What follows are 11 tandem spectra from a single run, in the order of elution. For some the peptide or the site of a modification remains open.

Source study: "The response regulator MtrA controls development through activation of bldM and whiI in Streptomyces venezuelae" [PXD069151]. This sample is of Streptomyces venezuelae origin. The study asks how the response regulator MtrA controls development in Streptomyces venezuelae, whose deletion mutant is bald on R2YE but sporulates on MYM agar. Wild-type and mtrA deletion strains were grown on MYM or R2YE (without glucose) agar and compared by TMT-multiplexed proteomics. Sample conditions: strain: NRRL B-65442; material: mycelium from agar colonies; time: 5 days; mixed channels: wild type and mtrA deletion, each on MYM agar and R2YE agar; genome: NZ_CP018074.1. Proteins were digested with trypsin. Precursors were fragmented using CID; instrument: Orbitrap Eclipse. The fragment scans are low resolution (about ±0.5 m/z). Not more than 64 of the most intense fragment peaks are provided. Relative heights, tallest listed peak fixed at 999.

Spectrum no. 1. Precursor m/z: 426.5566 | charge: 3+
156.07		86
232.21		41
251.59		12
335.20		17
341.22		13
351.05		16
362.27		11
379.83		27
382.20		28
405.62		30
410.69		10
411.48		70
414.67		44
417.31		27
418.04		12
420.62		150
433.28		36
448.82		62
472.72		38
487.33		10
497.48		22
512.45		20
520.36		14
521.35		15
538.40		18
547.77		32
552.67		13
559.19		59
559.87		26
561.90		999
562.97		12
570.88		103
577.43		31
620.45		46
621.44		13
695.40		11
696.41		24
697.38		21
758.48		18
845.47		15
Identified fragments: y1 +H 156.07, y3 +PE 382.20, y6^2+ +GYR 379.83, b2 +(+304.21)-GA 433.28, b4 +SG 577.43, b6^2+ +YR 448.82, b7^2+ +P 497.48, b8^2+ +E 561.90, p-18^3+ 420.62
Sequence: (+304.21)-GASGYRPEH (0.99)
PTMs: a TMTpro tag on the N-terminus | Formula: C49[13C]7H85N15[15N]2O17 | Share of listed intensity explained: 64%

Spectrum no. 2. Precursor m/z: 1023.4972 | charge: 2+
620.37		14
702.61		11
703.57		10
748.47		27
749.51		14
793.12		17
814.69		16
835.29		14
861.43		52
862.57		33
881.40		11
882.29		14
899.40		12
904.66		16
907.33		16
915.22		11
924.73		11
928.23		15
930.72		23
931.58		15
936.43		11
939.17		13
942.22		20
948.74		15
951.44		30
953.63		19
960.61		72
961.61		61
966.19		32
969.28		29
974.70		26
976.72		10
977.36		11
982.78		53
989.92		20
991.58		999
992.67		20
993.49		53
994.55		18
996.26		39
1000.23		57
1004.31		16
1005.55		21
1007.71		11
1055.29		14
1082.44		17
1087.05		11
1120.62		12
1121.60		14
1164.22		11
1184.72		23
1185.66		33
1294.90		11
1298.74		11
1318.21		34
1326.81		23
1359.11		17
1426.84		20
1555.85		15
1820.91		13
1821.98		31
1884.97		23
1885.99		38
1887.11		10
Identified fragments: y10 1184.72, b5 748.47, b6 +I 861.43, a7 993.49, b5 M+1 749.51, b6 M+1 862.57
Sequence: (+304.21)-GEEGAIC(+57.02)PPTAQHAM(+15.99)R selected as M+1 (0.45); or (+304.21)-WEQWSHGDGADRAAR (0.15)
The fragments do not clearly separate these candidates.

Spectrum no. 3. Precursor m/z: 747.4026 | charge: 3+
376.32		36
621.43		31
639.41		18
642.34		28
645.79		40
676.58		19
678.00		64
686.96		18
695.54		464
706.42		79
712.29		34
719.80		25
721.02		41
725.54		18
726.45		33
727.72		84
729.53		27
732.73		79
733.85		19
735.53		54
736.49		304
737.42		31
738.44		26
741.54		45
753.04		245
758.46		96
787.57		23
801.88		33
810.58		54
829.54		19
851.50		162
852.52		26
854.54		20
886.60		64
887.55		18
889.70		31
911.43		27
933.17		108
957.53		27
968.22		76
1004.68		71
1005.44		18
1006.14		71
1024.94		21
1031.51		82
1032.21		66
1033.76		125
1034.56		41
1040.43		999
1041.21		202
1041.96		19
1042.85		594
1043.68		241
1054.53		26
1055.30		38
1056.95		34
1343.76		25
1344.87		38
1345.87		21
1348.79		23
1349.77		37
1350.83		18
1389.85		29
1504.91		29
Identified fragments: y6 758.46, y7 +A 829.54, y8 +G 886.60, y9 +A 957.53, y10 +K(+304.21) 1389.85, y10^2+ 695.54, y11 +D 1504.91, y11^2+ 753.04, y12^2+ +N(+0.98) 810.58, y14^2+ +GT 889.70, y15^2+ +S 933.17, b1 +(+304.21)-A 376.32, b4 +SGT 621.43, b5 +N(+0.98) 736.49, b6 +D 851.50, b8^2+ +K(+304.21)A 678.00, b9^2+ +G 706.42, b14^2+ 968.22, b15^2+ +M 1033.76, b5 M+1 737.42, b6 M+1 852.52, y8 M+1 887.55
Sequence: (+304.21)-ASGTN(+0.98)DK(+304.21)AGAPQNLMR (0.99)
PTMs: a TMTpro tag on the N-terminus, deamidation on N5 and a TMTpro tag on K7 | Formula: C81[13C]14H160N24[15N]4O31S | Share of listed intensity explained: 38%

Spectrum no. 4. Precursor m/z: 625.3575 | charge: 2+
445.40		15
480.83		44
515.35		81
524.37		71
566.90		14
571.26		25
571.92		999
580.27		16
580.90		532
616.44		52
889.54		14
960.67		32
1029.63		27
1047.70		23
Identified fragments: b6 889.54, b7 +A 960.67, b8 +S 1047.70, b2-18 445.40, b8-18 1029.63, p-18^2+ 616.44
Sequence: (+304.21)-SALQNAASIA (0.90)
PTMs: a TMTpro tag on the N-terminus | Formula: C47[13C]7H93N13[15N]2O18 | Share of listed intensity explained: 8%

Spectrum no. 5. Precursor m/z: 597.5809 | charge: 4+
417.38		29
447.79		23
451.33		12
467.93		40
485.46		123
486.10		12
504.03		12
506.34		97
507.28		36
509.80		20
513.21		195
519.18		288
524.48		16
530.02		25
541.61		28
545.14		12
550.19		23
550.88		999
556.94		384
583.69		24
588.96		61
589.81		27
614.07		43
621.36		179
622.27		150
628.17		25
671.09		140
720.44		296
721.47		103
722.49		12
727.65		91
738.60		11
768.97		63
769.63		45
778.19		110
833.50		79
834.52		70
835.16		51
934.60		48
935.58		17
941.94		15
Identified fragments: y4 506.34, y5 +D 621.36, y6 +V 720.44, y7 +L 833.50, y7^2+ 417.38, y8 +T 934.60, y8^2+ 467.93, b8^2+ 530.02, b10^2+ +PA 614.07, b11^2+ +N 671.09, b12^2+ +L 727.65, b13^2+ +T 778.19, b13-18^2+ 768.97, y4 M+1 507.28, y6 M+1 721.47, y8 M+1 935.58
Sequence: (+304.21)-GRPVSAGEPANLTLVDPAYR (0.90)
PTMs: a TMTpro tag on the N-terminus | Formula: C99[13C]7H172N28[15N]2O32 | Share of listed intensity explained: 35%

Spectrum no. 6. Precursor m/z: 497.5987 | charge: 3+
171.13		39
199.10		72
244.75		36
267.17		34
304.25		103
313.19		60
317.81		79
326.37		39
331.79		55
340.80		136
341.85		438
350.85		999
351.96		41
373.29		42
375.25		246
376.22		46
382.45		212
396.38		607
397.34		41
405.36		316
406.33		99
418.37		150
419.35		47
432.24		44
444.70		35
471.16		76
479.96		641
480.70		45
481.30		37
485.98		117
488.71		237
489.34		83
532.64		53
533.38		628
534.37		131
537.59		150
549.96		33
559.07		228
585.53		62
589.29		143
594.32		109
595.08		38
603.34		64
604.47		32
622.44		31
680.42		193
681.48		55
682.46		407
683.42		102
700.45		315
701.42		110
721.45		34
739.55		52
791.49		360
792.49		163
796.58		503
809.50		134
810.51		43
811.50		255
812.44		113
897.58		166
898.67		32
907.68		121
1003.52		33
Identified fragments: y2 +ER 304.25, y3 +A 375.25, y4^2+ +L 244.75, y5 +D 603.34, y6 +P 700.45, y6^2+ 350.85, y7 +E(-18.01) 811.50, y8^2+ +F 479.96, y9^2+ +D 537.59, b1 +(+304.21)-L 418.37, b2 +D 533.38, b3 +F 680.42, b3^2+ 340.80, b4 +E(-18.01) 791.49, b4^2+ 396.38, b6 +PD 1003.52, b7^2+ +L 559.07, b8^2+ +A 594.32, y6-18^2+ 341.85, b7-18^2+ 549.96, y3 M+1 376.22, b1 M+1 419.35, b2 M+1 534.37, y5 M+1 604.47, b3 M+1 681.48, y6 M+1 701.42, b4 M+1 792.49, y7 M+1 812.44
Sequence: (+304.21)-LDFE(-18.01)PDLAER (0.90)
PTMs: a TMTpro tag on the N-terminus and dehydration on E4 | Formula: C61[13C]7H104N14[15N]2O21 | Share of listed intensity explained: 63%

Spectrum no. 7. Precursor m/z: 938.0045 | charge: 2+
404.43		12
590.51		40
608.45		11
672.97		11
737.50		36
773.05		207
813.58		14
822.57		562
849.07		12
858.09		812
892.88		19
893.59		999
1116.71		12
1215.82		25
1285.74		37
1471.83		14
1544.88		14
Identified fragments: y13 1285.74, y15 +SV 1471.83, b1 +(+304.21)-V 404.43, b3 +SV 590.51, b8 1116.71, b9 +V 1215.82, b11^2+ +EE 737.50, b12 +A 1544.88, b12^2+ 773.05
Sequence: (+304.21)-VSVPTEAQVEEAVAAA (0.90)
PTMs: a TMTpro tag on the N-terminus | Formula: C75[13C]7H136N18[15N]2O29 | Share of listed intensity explained: 14%

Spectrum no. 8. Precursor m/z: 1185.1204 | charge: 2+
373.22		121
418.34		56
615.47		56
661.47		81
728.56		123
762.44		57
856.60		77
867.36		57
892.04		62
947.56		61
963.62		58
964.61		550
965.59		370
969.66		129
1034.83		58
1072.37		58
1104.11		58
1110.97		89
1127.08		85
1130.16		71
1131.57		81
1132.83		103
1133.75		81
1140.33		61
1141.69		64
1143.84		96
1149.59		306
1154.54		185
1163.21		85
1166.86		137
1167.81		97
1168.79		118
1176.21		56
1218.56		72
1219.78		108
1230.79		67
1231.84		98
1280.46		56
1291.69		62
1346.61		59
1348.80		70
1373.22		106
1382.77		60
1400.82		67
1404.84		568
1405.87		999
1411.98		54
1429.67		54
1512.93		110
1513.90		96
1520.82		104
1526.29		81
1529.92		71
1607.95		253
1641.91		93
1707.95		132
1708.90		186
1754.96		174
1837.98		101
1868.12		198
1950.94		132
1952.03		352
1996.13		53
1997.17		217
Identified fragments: y3 +PTR 373.22, y5 +LE 615.47, y6 +L 728.56, y9 +YLQ(+0.98) 1133.75, y11 +AS 1291.69, y12 +G 1348.80, y13 +G 1405.87, y14 +D 1520.82, y15 +S 1607.95, y16 +T 1708.90, y17 +E 1837.98, y18 +N 1952.03, b1 +(+304.21)-I 418.34, b3 +NE 661.47, b4 +T 762.44, b6 +SD 964.61, b9 +GGA 1149.59, b12 +SYL 1512.93, b13 +Q(+0.98) 1641.91, b14 +L 1754.96, b15 +L 1868.12, b16 +E 1997.17, b6-17 947.56, b9-18 1131.57, b10-18 1218.56, b11-17 1382.77, p-18^2+ 1176.21, b6 M+1 965.59, b12 M+1 1513.90
Sequence: (+304.21)-INETSDGGASYLQ(+0.98)LLEPTR (0.75); or (+304.21)-INETSDGGASYLQLLEPTR selected as M+1 (0.15)
The 1 Da shift has two readings: isotope or deamidation.

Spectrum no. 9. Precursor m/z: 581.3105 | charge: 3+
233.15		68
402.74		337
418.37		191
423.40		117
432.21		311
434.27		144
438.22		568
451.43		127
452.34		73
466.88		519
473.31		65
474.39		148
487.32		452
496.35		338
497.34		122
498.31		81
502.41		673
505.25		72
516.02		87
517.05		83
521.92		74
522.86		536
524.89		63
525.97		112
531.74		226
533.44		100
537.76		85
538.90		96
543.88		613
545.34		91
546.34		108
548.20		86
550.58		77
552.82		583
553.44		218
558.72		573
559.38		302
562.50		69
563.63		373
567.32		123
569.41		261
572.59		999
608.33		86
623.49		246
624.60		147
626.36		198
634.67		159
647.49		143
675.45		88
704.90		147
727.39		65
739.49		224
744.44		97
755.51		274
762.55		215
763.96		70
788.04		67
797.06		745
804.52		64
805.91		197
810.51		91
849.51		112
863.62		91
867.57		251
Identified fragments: y2 +TI 233.15, y5 +EYT 626.36, y6 +L 739.49, y7 +A 810.51, y8 +G 867.57, b3 +(+304.21)-GAL 546.34, b4 +E 675.45, b5 +E 804.52, b7^2+ +AG 466.88, b8^2+ +A 502.41, b9^2+ +L 558.72, b10^2+ +E 623.49, b11^2+ +Y 704.90, b12^2+ +T 755.51, b13^2+ +T 805.91, y5-18 608.33, b13-18^2+ 797.06
Sequence: (+304.21)-GALEEAGALEYTTI (0.90)
PTMs: a TMTpro tag on the N-terminus | Formula: C71[13C]7H125N15[15N]2O27 | Share of listed intensity explained: 32%

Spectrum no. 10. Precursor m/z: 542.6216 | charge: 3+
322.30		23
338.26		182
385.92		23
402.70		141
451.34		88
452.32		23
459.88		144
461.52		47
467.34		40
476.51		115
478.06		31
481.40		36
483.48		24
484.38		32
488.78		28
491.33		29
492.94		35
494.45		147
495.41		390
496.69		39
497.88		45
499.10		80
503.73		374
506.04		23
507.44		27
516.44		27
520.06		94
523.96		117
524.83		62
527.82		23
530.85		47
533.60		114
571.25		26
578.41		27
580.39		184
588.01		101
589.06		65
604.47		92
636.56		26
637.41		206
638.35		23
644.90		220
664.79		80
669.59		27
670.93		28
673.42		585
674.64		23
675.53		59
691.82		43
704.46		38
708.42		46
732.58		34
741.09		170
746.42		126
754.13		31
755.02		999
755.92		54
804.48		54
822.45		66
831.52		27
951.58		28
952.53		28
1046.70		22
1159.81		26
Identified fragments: y3 +GYV 338.26, y5 +LE 580.39, y6 +G 637.41, y7 +A 708.42, y8 +N 822.45, y9 +E 951.58, b1 +(+304.21)-W 491.33, b2 +I 604.47, b3 +A 675.53, b5^2+ +EN 459.88, b6^2+ +A 495.41, b7 +G 1046.70, b7^2+ 523.96, b8 +L 1159.81, b9^2+ +E 644.90, b10^2+ +G 673.42, b11^2+ +Y 755.02, y6 M+1 638.35
Sequence: (+304.21)-WIAENAGLEGYV (0.90)
PTMs: a TMTpro tag on the N-terminus | Formula: C69[13C]7H113N15[15N]2O22 | Share of listed intensity explained: 55%

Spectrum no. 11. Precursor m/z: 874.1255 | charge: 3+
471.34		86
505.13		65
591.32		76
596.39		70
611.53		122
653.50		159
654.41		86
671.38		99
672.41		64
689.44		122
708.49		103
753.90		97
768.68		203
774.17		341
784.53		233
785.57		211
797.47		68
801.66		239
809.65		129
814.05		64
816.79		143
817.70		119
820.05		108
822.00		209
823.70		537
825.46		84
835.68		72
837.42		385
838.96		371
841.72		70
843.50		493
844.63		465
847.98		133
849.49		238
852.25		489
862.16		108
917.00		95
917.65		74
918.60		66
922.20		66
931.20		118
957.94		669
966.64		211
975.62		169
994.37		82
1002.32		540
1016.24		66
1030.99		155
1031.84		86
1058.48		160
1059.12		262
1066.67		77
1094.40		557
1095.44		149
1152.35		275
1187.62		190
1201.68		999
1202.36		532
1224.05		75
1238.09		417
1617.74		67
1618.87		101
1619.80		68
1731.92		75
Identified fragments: y6 505.13, y8 +AL 689.44, y14 1187.62, b11^2+ 774.17, b12^2+ +V 823.70, b13^2+ +G 852.25, b15^2+ +GT 931.20, b16^2+ +A 966.64, b17^2+ +A 1002.32, b18^2+ +L 1058.48, b19^2+ +A 1094.40, b22^2+ +DAT 1238.09, y8-18 671.38, b15-18^2+ 922.20, b16-18^2+ 957.94, b6 or y12 975.62
Sequence: (+304.21)-QAEITQEISEIVGGTAALADATAG (0.90)
PTMs: a TMTpro tag on the N-terminus | Formula: C105[13C]7H187N27[15N]2O42 | Share of listed intensity explained: 36%